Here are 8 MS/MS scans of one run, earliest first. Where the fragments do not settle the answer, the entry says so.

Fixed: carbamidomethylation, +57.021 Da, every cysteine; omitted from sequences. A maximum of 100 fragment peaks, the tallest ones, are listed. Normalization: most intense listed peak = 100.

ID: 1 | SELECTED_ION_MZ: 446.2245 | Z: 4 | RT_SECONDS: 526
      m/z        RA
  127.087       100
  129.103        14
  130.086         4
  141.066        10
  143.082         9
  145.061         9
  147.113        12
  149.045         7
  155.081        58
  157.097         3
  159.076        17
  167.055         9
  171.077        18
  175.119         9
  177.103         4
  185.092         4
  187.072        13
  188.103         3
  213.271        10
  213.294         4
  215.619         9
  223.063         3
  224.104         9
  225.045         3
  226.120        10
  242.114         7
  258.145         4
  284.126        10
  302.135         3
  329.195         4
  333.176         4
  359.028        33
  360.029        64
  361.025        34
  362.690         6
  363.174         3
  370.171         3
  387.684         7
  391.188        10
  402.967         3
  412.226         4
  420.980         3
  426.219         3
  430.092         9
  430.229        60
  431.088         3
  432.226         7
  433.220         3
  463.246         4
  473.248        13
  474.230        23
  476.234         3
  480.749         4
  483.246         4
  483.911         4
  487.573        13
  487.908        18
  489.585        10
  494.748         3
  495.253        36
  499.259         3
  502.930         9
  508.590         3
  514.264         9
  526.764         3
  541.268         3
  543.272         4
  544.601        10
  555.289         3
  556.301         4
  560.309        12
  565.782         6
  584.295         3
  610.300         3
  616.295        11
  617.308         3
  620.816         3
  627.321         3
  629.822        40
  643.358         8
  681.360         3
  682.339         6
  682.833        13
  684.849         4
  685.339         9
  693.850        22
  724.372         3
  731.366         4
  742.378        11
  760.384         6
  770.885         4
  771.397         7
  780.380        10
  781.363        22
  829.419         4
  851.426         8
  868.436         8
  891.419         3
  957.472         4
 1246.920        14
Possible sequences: unassigned

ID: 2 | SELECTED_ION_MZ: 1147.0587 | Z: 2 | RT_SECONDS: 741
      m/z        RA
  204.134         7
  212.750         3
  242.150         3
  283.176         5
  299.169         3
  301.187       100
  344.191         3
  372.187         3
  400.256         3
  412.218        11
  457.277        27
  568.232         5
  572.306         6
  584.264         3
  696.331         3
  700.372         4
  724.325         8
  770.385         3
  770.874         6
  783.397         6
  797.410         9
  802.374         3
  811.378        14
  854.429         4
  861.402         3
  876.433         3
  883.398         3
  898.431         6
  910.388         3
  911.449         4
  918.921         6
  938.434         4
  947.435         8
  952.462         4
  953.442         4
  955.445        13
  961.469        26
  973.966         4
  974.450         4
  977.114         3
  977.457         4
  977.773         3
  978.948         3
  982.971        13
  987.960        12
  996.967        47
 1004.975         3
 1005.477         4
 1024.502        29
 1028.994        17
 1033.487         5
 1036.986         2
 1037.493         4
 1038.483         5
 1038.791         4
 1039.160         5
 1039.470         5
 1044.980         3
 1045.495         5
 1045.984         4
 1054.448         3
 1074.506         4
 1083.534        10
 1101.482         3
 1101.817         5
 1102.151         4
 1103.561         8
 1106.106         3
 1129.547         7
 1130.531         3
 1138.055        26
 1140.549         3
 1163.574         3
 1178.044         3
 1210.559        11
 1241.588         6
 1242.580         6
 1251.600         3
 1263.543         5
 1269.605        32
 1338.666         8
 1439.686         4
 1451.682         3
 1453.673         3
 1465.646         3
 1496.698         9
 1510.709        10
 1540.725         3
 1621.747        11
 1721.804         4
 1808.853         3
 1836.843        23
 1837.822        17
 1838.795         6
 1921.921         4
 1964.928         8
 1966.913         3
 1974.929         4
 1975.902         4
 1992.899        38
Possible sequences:
#1 GGLGSP(+15.99)GP(+15.99)KGDKGEP(+15.99)GGPGADGVPGK (75%)
#2 something else (25%)
Peak labels: 204.134 y2, 301.187 y3, 400.256 y4, 457.277 y5, 572.306 y6, 700.372 y8, 797.410 y9, 854.429 y10, 911.449 y11, 1024.502 y12, 1210.559 y14, 1338.666 y15, 1453.673 y16, 1510.709 y17, 876.433 y19²⁺, 1808.853 y20, 1921.921 y21, 961.469 y21²⁺, 1004.975 y22²⁺, 1033.487 y23²⁺, 372.187 b5, 783.397 b9, 955.445 b11, 1083.534 b12, 1140.549 b13, 1269.605 b14, 1439.686 b16, 1496.698 b17, 1721.804 b20, 861.402 b20²⁺, 1836.843 b21, 918.921 b21²⁺, 947.435 b22²⁺, 1992.899 b23, 996.967 b23²⁺, 1045.495 b24²⁺, 283.176 y3-H2O, 952.462 y21-H2O²⁺, 938.434 b11-NH3, 1251.600 b14-H2O, 1974.929 b23-H2O, 1975.902 b23-NH3, 987.960 b23-H2O²⁺, 1036.986 b24-NH3²⁺, 344.191 a5, 1964.928 a23, 1138.055 parent-H2O²⁺, 242.150 int. P(+15.99)K, 299.169 int. GP(+15.99)K, 412.218 int. P(+15.99)GP(+15.99)K, 584.264 int. P(+15.99)GP(+15.99)KGD, 1005.477 y22²⁺ 13C, 1037.493 b24-NH3²⁺ 13C

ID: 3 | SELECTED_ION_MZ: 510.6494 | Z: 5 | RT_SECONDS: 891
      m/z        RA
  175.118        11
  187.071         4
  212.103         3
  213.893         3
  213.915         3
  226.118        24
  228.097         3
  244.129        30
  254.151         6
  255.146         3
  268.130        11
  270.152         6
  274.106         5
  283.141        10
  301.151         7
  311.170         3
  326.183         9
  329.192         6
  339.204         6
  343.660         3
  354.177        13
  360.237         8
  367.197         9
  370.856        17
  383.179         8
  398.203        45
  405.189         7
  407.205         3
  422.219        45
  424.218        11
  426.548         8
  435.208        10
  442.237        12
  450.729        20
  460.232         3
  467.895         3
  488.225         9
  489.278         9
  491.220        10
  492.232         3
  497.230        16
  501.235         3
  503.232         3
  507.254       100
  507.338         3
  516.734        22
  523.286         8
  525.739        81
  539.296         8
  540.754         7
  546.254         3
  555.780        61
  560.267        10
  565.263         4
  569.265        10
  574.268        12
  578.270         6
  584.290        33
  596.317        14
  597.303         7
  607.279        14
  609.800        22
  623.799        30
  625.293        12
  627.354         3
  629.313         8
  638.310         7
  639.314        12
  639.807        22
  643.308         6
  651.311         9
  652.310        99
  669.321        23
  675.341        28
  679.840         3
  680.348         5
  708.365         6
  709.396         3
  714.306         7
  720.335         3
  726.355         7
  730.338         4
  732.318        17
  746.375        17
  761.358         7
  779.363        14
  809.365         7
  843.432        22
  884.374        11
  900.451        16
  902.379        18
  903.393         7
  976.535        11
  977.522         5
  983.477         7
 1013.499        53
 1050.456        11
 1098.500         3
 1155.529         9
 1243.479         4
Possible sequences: no confident match

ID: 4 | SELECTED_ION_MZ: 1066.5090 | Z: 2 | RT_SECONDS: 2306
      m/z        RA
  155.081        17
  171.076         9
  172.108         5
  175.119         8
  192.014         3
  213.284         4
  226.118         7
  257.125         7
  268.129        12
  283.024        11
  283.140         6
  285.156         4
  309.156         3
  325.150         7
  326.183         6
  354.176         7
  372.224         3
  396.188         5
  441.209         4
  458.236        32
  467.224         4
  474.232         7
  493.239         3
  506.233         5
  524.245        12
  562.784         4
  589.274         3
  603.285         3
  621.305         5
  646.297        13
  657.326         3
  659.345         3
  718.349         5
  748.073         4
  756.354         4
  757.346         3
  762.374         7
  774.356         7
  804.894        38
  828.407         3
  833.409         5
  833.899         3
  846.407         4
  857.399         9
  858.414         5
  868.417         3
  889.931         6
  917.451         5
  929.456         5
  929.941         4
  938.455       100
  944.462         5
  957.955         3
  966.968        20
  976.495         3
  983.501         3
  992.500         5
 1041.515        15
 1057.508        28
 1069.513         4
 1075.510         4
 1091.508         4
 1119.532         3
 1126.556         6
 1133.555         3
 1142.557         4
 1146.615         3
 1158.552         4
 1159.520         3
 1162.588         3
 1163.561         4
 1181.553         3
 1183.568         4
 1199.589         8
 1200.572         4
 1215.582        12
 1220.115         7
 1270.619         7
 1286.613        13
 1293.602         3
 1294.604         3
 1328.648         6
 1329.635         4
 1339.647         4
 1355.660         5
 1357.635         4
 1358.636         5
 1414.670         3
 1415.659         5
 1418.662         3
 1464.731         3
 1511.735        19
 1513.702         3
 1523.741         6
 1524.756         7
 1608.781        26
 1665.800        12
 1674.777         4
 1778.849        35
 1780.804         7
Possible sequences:
#1 GAAGPP(+15.99)GPPGAAGTP(+15.99)GLQGMPGER (75%)
#2 something else (25%)
Peak labels: 175.119 y1, 458.236 y4, 589.274 y5, 646.297 y6, 774.356 y7, 944.462 y9, 1057.508 y10, 1158.552 y11, 1215.582 y12, 1286.613 y13, 1357.635 y14, 1414.670 y15, 1511.735 y16, 756.354 y16²⁺, 1608.781 y17, 804.894 y17²⁺, 1665.800 y18, 833.409 y18²⁺, 1778.849 y19, 889.931 y19²⁺, 938.455 y20²⁺, 966.968 y21²⁺, 257.125 b4, 354.176 b5, 467.224 b6, 524.245 b7, 621.305 b8, 718.349 b9, 846.407 b11, 917.451 b12, 1075.510 b14, 1674.777 b20, 441.209 y4-NH3, 1339.647 y14-H2O, 929.456 y20-H2O²⁺, 929.941 y20-NH3²⁺, 957.955 y21-H2O²⁺, 506.233 b7-H2O, 603.285 b8-H2O, 828.407 b11-H2O, 172.108 a3, 326.183 a5, 155.081 int. GP, 171.076 int. P(+15.99)G, 226.118 int. AGP, 268.129 int. GPP(+15.99), 309.156 int. GPPG, 325.150 int. GPP(+15.99)G, 493.239 int. P(+15.99)GPPGA, 1358.636 y14 13C

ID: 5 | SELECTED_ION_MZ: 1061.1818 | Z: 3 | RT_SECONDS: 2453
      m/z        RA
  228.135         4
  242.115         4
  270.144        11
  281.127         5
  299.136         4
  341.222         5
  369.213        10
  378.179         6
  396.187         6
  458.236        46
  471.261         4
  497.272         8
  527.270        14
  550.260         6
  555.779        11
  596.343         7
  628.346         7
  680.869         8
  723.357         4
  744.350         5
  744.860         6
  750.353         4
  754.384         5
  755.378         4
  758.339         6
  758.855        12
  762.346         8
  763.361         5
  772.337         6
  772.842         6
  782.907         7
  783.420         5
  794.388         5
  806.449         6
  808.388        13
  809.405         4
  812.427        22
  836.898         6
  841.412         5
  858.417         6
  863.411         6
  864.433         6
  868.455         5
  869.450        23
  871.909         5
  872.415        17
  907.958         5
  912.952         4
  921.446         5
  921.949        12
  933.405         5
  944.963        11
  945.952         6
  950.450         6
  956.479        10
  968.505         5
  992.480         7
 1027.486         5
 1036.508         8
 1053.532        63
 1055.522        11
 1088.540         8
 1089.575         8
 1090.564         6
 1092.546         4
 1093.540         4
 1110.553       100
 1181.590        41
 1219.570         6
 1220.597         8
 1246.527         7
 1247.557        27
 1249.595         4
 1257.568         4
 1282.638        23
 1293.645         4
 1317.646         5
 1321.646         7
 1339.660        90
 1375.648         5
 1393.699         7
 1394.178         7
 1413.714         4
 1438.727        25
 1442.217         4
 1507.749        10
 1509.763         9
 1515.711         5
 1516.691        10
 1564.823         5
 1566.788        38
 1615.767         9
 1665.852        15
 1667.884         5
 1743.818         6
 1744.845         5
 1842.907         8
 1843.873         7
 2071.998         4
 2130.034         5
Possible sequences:
#1 GPSGPPGPDGNKGEP(+15.99)GVVGAVGTAGPSGPSGLPGER (40%)
#2 something else (60%)
Peak labels: 458.236 y4, 628.346 y6, 812.427 y8, 869.450 y9, 956.479 y10, 1053.532 y11, 527.270 y11²⁺, 1110.553 y12, 555.779 y12²⁺, 1181.590 y13, 1282.638 y14, 1339.660 y15, 1438.727 y16, 1509.763 y17, 755.378 y17²⁺, 1566.788 y18, 1665.852 y19, 1393.699 y31²⁺, 1442.217 y32²⁺, 242.115 b3, 299.136 b4, 396.187 b5, 550.260 b7, 762.346 b9, 933.405 b11, 1247.557 b14, 1516.691 b17, 758.855 b17²⁺, 1615.767 b18, 808.388 b18²⁺, 836.898 b19²⁺, 1743.818 b20, 872.415 b20²⁺, 1842.907 b21, 921.949 b21²⁺, 2071.998 b24, 1036.508 b24²⁺, 1092.546 y12-H2O, 1093.540 y12-NH3, 1321.646 y15-H2O, 281.127 b4-H2O, 378.179 b5-H2O, 863.411 b20-H2O²⁺, 912.952 b21-H2O²⁺, 992.480 b23-NH3²⁺, 1219.570 a14, 1055.522 parent-NH3³⁺, 228.135 int. VGA, 270.144 int. P(+15.99)GV, 369.213 int. P(+15.99)GVV, 497.272 int. P(+15.99)GVVGA

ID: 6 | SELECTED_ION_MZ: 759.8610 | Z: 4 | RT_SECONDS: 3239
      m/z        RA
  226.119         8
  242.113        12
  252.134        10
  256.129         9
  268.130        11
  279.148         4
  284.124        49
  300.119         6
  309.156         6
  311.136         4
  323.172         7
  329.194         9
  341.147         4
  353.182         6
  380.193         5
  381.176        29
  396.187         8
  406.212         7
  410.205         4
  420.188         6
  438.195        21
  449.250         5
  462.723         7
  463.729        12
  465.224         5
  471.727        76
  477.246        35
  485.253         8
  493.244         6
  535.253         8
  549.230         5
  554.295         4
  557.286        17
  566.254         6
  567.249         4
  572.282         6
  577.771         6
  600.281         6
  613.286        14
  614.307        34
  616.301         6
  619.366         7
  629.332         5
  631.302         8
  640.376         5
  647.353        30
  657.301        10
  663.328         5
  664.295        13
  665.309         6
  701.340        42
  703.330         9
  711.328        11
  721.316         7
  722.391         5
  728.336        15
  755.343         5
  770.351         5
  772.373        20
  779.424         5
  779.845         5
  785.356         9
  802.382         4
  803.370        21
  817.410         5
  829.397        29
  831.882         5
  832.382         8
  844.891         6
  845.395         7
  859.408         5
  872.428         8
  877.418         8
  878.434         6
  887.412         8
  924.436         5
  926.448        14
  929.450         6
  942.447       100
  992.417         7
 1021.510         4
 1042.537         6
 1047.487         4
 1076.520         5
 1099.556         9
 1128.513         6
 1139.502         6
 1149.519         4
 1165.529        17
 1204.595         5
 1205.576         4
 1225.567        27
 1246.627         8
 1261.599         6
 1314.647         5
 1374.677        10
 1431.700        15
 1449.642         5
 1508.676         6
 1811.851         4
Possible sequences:
#1 GLPGPPGAP(+15.99)GPQGFQGPPGEPGEP(+15.99)GASGPMGPR (65%)
#2 something else (35%)
Peak labels: 329.194 y3, 557.286 y5, 279.148 y5²⁺, 614.307 y6, 701.340 y7, 772.373 y8, 829.397 y9, 942.447 y10, 471.727 y10²⁺, 1128.513 y12, 1225.567 y13, 613.286 y13²⁺, 1508.676 y16, 803.370 y17²⁺, 831.882 y18²⁺, 647.353 b8, 817.410 b10, 1042.537 b12, 1099.556 b13, 1246.627 b14, 1374.677 b15, 1431.700 b16, 1811.851 b20, 755.343 y8-NH3, 924.436 y10-H2O, 462.723 y10-H2O²⁺, 629.332 b8-H2O, 226.119 int. PQ, 242.113 int. GAP(+15.99), 252.134 int. PGP, 268.130 int. P(+15.99)GP, 284.124 int. PGE, 300.119 int. GEP(+15.99), 309.156 int. GPPG, 323.172 int. PPGA, 341.147 int. GEPG, 380.193 int. QGPP, 381.176 int. PPGE, 396.187 int. P(+15.99)GPQ, 406.212 int. PGPPG, 477.246 int. PGPPGA, 493.244 int. PPGAP(+15.99)G, 535.253 int. PPGEPG, 600.281 int. P(+15.99)GPQGF, 832.382 y18²⁺ 13C

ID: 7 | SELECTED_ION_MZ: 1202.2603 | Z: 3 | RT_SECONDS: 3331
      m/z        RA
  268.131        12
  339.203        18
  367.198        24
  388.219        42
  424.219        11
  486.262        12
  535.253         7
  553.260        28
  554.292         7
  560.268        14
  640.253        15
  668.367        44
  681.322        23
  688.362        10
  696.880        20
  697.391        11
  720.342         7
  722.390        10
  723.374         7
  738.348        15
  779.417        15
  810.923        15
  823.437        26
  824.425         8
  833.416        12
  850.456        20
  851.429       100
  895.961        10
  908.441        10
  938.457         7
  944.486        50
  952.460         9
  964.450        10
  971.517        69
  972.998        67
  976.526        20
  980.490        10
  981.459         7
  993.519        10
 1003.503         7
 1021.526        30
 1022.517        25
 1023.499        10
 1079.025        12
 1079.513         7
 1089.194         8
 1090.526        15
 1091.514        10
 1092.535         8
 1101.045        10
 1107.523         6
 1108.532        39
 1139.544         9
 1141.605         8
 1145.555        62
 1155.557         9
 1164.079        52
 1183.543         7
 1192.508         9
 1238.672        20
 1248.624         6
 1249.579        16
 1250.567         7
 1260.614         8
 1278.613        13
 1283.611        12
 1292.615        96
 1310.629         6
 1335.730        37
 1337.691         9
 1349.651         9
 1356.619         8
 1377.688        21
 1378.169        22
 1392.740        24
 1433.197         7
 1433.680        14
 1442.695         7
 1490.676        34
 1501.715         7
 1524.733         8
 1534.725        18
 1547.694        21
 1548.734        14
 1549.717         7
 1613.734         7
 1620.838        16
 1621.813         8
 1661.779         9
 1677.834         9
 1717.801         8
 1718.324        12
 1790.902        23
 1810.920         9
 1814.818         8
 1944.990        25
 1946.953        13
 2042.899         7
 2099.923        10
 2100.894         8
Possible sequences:
#1 GIP(+15.99)GPVGEQGLP(+15.99)GSP(+15.99)GPDGPP(+15.99)GPMGPPGLP(+15.99)GLKGDSGPK (65%)
#2 something else (35%)
Peak labels: 388.219 y4, 560.268 y6, 688.362 y7, 971.517 y10, 486.262 y10²⁺, 1141.605 y12, 1238.672 y13, 1335.730 y14, 668.367 y14²⁺, 1392.740 y15, 696.880 y15²⁺, 1620.838 y17, 810.923 y17²⁺, 1677.834 y18, 1790.902 y19, 895.961 y19²⁺, 944.486 y20²⁺, 1944.990 y21, 972.998 y21²⁺, 1079.025 y23²⁺, 1164.079 y25²⁺, 1292.615 y28²⁺, 1377.688 y30²⁺, 1534.725 y33²⁺, 1145.555 y37³⁺, 723.374 b8, 851.429 b9, 908.441 b10, 1021.526 b11, 1278.613 b14, 1717.801 b19, 1155.557 y25-NH3²⁺, 1283.611 y28-H2O²⁺, 1433.197 y31-NH3²⁺, 833.416 b9-H2O, 1003.503 b11-H2O, 1260.614 b14-H2O, 268.131 int. P(+15.99)GP, 367.198 int. P(+15.99)GPV, 424.219 int. P(+15.99)GPVG, 553.260 int. P(+15.99)GPVGE

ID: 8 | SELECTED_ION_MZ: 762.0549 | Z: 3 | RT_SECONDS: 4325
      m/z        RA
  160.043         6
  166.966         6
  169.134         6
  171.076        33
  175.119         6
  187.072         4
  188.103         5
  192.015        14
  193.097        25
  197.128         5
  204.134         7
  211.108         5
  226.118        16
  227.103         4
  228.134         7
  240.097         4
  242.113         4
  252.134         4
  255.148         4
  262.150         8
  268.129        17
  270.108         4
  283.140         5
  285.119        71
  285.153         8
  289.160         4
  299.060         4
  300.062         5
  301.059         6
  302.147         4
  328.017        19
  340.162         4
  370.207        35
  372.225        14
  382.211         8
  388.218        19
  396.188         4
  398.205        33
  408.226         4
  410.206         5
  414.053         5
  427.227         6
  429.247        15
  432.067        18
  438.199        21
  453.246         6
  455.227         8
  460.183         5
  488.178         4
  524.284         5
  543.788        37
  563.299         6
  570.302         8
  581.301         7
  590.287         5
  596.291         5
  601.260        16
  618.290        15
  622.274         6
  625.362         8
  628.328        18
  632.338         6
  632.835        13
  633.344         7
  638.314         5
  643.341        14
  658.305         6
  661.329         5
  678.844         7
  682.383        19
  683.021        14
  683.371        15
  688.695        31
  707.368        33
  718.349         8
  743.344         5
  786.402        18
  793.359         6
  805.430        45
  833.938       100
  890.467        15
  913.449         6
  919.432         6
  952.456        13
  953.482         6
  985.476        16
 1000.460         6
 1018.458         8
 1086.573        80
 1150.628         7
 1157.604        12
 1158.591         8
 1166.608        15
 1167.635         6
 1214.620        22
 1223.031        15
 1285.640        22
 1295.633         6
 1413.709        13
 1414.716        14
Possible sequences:
#1 GYP(+15.99)GNIGPVGAAGAP(+15.99)GPHGPVGPAGK (70%)
#2 GYP(+15.99)GNIGPVGAAGAPGP(+15.99)HGPVGPAGK (5%)
#3 something else (25%)
The peaks do not settle the modification site.
Peak labels for the leading candidate: 204.134 y2, 372.225 y4, 429.247 y5, 625.362 y7, 682.383 y8, 1086.573 y12, 543.788 y12²⁺, 1157.604 y13, 1214.620 y14, 1285.640 y15, 643.341 y15²⁺, 678.844 y16²⁺, 1413.709 y17, 707.368 y17²⁺, 805.430 y19²⁺, 833.938 y20²⁺, 890.467 y21²⁺, 688.695 y24³⁺, 618.290 b6, 488.178 b5-NH3, 601.260 b6-NH3, 793.359 b18-NH3²⁺, 193.097 a2, 226.118 int. GPA, 228.134 int. VGA, 242.113 int. GAP(+15.99), 268.129 int. P(+15.99)GP, 283.140 int. GPAG, 285.119 int. P(+15.99)GN, 285.153 int. GNI, 382.211 int. NIGP, 398.205 int. P(+15.99)GNI, 453.246 int. PVGAAG, 455.227 int. P(+15.99)GNIG, 1414.716 y17 13C

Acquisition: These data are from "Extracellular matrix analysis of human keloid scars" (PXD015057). Material from Homo sapiens was analysed. Recorded for this sample: material: dermis (de-epithelialized skin); extract: 4 M guanidine hydrochloride (integral ECM fraction). The protease used was trypsin. The peptides were measured on Q Exactive.